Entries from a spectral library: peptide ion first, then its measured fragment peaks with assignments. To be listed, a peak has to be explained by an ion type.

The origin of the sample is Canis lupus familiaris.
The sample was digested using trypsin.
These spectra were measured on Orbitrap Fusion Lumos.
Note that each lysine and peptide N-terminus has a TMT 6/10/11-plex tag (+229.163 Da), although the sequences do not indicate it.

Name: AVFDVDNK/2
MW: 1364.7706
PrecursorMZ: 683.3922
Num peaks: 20
120.080 6 imm F
230.170 100 intact tag
273.212 21 a1
301.207 45 b1
372.281 10 a2
376.276 17 y1
400.275 30 b2
473.293 4 y2-17
490.319 51 y2
547.345 11 b3
587.335 9 y3-18
588.316 4 y3-17
605.345 14 y3
662.371 54 b4
704.414 26 y4
761.441 6 b5
819.443 13 y5
876.467 33 b6
966.509 23 y6
1065.576 10 y7
Match probability: 99%

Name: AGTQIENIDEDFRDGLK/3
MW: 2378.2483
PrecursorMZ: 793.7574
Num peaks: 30
120.081 4 imm F
230.170 47 intact tag
244.093 5 internal EN
273.212 13 a1
301.207 9 b1
343.161 4 internal NID
358.230 8 b2
376.276 34 y1
409.260 4 y5(2+)
419.202 4 internal DFR
459.278 9 b3
489.359 5 y2
546.381 33 y3
559.340 9 a4
587.336 31 b4
643.404 4 y4-18
661.409 26 y4
672.427 6 a5
700.418 15 b5
829.461 24 b6
943.506 28 b7
964.578 100 y6
1011.515 4 y15(2+)
1056.586 10 b8
1079.611 6 y7
1171.613 26 b9
1208.646 50 y8
1300.664 5 b10
1323.673 26 y9
1415.694 7 b11
Match probability: 99%

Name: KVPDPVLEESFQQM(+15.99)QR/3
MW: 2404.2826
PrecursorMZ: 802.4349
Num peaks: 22
175.118 6 y1
230.170 7 intact tag
294.218 4 b1(2+)
343.752 8 b2(2+)
587.430 6 b1
604.396 6 b7(2+)
642.335 2 y5-64
686.496 3 b2
733.437 3 b9(2+)
776.954 2 b10(2+)
789.403 3 y6-64
876.433 6 y7-64
898.577 100 b4
995.631 9 b5
1005.477 8 y8-64
1094.698 10 b6
1134.518 6 y9-64
1247.604 6 y10-64
1311.609 2 y10
1336.835 2 b8
1443.728 28 y12-64
1507.724 4 y12
Match probability: 99%

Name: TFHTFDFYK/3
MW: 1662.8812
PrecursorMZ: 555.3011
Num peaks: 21
110.071 53 imm H
120.081 28 imm F
136.076 12 imm Y
221.128 10 internal TF-28
230.170 95 intact tag
249.123 12 internal TF
308.176 62 b3(2+)
331.217 22 b1
349.695 29 b4-18(2+)
376.276 98 y1
450.292 15 a2
478.287 100 b2
539.340 65 y2
587.352 21 a3
615.346 29 b3
686.409 36 y3
716.393 52 b4
801.433 26 y4
948.502 13 y5
960.479 23 b6-18
978.487 29 b6
Match probability: 99%

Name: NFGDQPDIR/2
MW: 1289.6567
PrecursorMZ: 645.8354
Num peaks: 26
120.081 1 imm F
158.093 2 y1-17
175.119 18 y1
213.087 5 internal PD
230.170 18 intact tag
271.177 7 y2-17
288.203 100 y2
316.219 3 a1
344.213 17 b1
386.204 2 y3-17
403.231 3 y3
463.289 6 a2
483.257 6 y4-17
491.281 4 b2
500.284 3 y4
548.303 6 b3
610.331 3 y5-18
611.316 6 y5-17
628.342 15 y5
663.331 43 b4
763.393 5 a5
791.391 15 b5
800.395 2 y7
947.461 5 y8
986.440 6 b7-17
1003.468 36 b7
Match probability: 99%

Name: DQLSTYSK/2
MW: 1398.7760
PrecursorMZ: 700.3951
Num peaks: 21
136.075 5 imm Y
230.169 100 intact tag
345.197 52 b1
376.275 32 y1
445.260 24 a2
463.307 31 y2
473.255 55 b2
558.345 15 a3
586.339 46 b3
626.369 36 y3
673.371 20 b4
727.419 19 y4
756.411 12 b5-18
774.420 19 b5
814.450 59 y5
909.493 13 a6
927.535 18 y6
937.484 17 b6
996.517 7 a7
1024.514 10 b7
1055.595 26 y7
Match probability: 99%